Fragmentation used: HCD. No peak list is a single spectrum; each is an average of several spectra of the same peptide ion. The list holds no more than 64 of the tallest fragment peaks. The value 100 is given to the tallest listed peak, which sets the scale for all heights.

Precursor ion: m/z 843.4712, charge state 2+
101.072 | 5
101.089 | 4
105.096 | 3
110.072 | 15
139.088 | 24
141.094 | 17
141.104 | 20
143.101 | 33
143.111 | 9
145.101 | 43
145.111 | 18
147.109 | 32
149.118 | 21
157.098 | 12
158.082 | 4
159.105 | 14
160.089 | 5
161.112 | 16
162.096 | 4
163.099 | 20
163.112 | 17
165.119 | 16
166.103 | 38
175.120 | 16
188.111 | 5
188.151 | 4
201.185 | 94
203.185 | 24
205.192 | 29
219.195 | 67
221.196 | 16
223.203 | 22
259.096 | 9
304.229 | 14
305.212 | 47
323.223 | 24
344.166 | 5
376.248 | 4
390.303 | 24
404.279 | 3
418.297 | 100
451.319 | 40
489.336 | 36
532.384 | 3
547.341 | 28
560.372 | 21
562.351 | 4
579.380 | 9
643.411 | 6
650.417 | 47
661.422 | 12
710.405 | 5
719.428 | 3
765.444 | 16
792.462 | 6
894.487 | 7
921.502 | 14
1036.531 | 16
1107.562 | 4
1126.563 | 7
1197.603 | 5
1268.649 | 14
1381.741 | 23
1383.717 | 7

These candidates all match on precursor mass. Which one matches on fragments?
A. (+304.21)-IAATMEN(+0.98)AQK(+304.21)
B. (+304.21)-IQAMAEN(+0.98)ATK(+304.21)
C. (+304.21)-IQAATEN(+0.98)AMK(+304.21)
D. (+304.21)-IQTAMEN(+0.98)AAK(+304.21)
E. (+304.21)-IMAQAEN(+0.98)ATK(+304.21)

Answer: A

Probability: 0.99
Assignments: 418.297 (b1) | 650.417 (y3) | 305.212 (intact tag) | 451.319 (y1) | 489.336 (b2) | 390.303 (a1) | 560.372 (b3) | 765.444 (y4) | 1036.531 (b7) | 1268.649 (y9) | 921.502 (b6) | 661.422 (b4) | 579.380 (y2) | 1126.563 (y7) | 894.487 (y5) | 643.411 (b4-H2O) | 792.462 (b5) | 1197.603 (y8) | 101.072 (Q immonium) | 562.351 (y2-NH3) | 1107.562 (b8) | 532.384 (a3)